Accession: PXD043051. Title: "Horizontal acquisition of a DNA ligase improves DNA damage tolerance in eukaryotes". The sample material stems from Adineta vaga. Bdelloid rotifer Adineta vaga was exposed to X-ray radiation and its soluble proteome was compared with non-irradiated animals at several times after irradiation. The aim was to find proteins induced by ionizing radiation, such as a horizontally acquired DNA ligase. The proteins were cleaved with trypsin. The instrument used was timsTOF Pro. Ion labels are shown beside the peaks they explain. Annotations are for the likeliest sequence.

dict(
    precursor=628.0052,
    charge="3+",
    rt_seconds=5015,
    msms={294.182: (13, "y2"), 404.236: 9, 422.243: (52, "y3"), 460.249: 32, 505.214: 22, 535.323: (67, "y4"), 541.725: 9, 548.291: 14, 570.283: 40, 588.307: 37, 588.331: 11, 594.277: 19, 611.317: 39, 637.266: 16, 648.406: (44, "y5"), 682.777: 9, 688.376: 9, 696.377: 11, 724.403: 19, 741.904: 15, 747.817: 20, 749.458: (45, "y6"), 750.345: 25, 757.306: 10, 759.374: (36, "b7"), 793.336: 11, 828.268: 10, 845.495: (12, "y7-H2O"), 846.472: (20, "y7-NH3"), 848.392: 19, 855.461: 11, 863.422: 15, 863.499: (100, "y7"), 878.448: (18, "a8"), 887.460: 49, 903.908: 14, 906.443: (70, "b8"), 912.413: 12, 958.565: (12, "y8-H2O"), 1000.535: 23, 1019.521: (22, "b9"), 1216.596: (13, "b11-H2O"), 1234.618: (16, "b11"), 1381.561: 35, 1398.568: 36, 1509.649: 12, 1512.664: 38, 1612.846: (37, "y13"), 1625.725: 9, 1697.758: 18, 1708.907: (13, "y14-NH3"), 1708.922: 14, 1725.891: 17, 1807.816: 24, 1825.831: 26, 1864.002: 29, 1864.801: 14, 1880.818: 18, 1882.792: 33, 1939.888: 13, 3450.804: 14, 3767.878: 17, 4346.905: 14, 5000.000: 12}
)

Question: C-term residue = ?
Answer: K, that is, lysine.

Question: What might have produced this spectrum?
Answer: GVIMKDDFINTIIQFK - fairly high, 90%